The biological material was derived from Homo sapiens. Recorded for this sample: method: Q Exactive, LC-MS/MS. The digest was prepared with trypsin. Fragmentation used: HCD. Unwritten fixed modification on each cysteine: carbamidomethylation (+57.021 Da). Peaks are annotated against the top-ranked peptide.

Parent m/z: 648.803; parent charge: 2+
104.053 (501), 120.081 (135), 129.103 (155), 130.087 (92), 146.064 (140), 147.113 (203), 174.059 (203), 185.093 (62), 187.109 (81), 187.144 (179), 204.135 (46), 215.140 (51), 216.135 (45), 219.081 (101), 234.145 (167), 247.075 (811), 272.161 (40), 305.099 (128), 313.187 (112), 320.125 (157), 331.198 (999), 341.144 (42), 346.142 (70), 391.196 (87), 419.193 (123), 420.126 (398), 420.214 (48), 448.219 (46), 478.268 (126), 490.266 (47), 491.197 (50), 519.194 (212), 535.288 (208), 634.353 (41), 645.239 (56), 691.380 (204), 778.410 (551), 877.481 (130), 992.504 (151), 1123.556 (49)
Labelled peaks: y1 +K at 147.113, y2 +S at 234.145, y3 +P at 331.198, y4 +F at 478.268, y5 +G at 535.288, y6 +V at 634.353, y7 +G at 691.380, y8 +S at 778.410, y9 +V at 877.481, y10 +D at 992.504, y11 +M at 1123.556, b1 +(ac)-M at 174.059, b2 +M at 305.099, b3 +D at 420.126, b4 +V at 519.194, y1-H2O at 129.103, y1-NH3 at 130.087, y2-H2O at 216.135, y3-H2O at 313.187, b6-H2O at 645.239, a1 at 146.064, a4 at 491.197, PS internal at 185.093, VS internal at 187.109, MD-CO internal at 219.081, MD internal at 247.075, MDV internal at 346.142, immonium M at 104.053, immonium F at 120.081
Top candidate: (ac)-MMDVSGVGFPSK
Estimated confidence: 99%
Calculated monoisotopic mass: 1295.5890 Da; Intensity explained: 88%; Protein's organism: Homo sapiens; Observed mass: 1295.591 Da; Residues the ladder does not order: none